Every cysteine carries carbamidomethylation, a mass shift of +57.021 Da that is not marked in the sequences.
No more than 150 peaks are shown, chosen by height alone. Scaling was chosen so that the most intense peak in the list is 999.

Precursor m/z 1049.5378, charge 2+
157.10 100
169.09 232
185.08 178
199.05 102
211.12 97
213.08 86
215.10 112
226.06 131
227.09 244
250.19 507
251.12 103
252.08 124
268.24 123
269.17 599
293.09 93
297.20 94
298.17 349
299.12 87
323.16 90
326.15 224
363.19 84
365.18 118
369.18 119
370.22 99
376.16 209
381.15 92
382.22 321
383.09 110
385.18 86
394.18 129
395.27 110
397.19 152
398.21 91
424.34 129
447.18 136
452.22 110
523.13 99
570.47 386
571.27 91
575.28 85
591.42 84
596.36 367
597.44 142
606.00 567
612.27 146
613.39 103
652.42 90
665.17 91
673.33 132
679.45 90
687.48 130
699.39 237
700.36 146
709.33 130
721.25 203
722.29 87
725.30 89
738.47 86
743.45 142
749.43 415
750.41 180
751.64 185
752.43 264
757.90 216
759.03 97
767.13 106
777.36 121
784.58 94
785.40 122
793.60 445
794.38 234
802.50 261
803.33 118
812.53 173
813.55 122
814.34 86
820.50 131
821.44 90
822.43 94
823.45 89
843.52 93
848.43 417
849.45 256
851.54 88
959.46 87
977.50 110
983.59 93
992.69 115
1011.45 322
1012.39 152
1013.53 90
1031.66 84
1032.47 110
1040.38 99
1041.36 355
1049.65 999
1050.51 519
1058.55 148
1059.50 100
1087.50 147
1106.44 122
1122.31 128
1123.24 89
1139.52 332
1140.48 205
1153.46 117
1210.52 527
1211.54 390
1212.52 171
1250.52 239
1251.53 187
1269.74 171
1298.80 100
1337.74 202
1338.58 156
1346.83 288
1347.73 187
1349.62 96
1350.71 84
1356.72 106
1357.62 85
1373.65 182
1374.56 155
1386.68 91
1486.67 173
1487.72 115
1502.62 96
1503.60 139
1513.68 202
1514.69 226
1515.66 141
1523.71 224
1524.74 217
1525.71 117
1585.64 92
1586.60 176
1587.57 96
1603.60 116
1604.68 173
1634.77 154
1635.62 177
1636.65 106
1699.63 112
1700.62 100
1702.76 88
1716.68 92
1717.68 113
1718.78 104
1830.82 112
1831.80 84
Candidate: APEVSQHVYQAYETILK[Label:13C(6)15N(2)]N, probability 99%
Monoisotopic mass: 2097.0622 Da
Error: -0.6 ppm
From protein: AP-1 complex subunit beta-1 (AP1B1, Q10567)
Species: Homo sapiens
Peak assignments:
169.09,b2
252.08,y2-NH3
269.17,y2
298.17,b3
365.18,y3-NH3
369.18,a4
382.22,y3
383.09,y3 isotope
397.19,b4
570.47,b10++
596.36,y5
597.44,y5 isotope
606.00,b11++
612.27,b6
725.30,y6
749.43,b7
750.41,b7 isotope
802.50,b14++
820.50,a8
848.43,b8
849.45,b8 isotope
851.54,y14++
959.46,y8
1011.45,b9
1012.39,b9 isotope
1040.38,parent-H2O++
1087.50,y9
1139.52,b10
1140.48,b10 isotope
1210.52,b11
1211.54,b11 isotope
1250.52,y10
1251.53,y10 isotope
1349.62,y11
1350.71,y11 isotope
1373.65,b12
1374.56,b12 isotope
1486.67,y12
1487.72,y12 isotope
1502.62,b13
1585.64,b14-H2O

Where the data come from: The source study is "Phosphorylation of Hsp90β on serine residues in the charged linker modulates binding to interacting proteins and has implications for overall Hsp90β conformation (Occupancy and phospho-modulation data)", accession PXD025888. This one is from Homo sapiens. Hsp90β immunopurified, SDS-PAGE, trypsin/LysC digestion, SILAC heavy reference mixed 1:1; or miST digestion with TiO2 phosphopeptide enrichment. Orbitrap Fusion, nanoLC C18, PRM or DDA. For these measurements the instrument was Orbitrap Fusion. Fragment masses are of low resolution, good to about 0.5 m/z.